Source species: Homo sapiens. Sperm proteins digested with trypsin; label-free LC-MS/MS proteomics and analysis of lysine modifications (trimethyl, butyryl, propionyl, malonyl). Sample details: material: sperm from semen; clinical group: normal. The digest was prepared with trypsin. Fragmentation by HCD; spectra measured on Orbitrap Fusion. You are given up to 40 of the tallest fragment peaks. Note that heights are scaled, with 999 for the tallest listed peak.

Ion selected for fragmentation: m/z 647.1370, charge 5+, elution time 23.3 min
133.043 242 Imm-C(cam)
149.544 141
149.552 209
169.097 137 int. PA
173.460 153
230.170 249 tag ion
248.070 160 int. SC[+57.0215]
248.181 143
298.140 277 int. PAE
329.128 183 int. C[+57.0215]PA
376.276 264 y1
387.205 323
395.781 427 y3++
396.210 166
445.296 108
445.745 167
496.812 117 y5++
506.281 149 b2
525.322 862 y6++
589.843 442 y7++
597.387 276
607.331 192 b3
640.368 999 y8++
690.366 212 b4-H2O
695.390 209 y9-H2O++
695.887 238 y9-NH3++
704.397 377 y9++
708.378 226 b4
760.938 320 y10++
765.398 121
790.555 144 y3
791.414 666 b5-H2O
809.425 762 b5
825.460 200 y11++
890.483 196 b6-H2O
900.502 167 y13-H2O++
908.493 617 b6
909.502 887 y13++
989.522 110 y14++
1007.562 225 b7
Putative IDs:
#1 [+229.1629]-EFTTTVVSC[+57.0215]C[+57.0215]PAELQTEGSN[+0.9840]GK[+229.1629]K[+229.1629], 98%
PTMs: a TMT 6/10/11-plex tag on the N-terminus, carbamidomethylation on C9, carbamidomethylation on C10, deamidation on N20, a TMT 6/10/11-plex tag on K22 and a TMT 6/10/11-plex tag on K23 | Chemical formula: C129[13C]12H230N31[15N]3O47S2 | Mass error: +2.4 ppm | Intensity explained: 85% | Bonds covered: 17 of 22 | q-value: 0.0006